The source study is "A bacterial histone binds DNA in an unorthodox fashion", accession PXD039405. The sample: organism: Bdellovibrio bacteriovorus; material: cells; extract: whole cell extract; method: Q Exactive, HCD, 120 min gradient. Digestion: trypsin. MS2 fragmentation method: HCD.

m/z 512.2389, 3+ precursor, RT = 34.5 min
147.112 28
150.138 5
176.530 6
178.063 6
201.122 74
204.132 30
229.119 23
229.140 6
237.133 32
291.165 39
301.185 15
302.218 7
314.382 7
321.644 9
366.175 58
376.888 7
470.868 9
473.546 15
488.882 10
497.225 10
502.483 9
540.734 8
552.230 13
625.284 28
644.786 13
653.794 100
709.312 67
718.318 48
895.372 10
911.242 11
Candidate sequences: {"VEGK(+58.01)EDHEVYSGK": "65%", "something unlisted": "35%"}
Measured neutral mass: 1533.695 Da
Peak assignments: y1 147.112 | a2 201.122 | y2 204.132 | b2 229.119 | y3 291.165 | internal-HEV 366.175 | y10++ 625.284 | y11-H2O++ 644.786 | y11++ 653.794 | y12-H2O++ 709.312 | y12++ 718.318